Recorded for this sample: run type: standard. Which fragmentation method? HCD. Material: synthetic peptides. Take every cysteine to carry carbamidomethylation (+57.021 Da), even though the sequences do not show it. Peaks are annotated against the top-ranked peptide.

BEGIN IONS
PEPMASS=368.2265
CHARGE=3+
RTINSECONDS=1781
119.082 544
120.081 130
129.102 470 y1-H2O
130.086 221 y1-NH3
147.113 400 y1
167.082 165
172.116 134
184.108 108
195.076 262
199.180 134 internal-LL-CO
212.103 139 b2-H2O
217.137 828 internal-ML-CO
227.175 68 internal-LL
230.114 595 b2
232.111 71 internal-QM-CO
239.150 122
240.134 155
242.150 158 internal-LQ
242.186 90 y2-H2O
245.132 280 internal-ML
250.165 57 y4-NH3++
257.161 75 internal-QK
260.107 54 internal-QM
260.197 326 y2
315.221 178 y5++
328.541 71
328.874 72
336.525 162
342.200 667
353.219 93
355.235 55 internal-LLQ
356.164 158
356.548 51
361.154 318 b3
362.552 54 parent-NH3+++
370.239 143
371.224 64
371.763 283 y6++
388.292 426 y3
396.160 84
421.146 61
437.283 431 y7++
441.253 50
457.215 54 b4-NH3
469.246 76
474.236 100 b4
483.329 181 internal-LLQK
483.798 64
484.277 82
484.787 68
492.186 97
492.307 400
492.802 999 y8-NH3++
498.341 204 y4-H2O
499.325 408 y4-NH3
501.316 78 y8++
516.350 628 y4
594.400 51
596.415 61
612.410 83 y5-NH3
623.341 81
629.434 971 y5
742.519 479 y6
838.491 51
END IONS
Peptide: TQMLLQKLK
Confidence in the match: near certain
Formula: C49H91N13O13S | Calculated mass: 1101.6580 Da | Precursor mass error: -0.3 ppm | Explained intensity: 70% | Residues the ladder does not order: none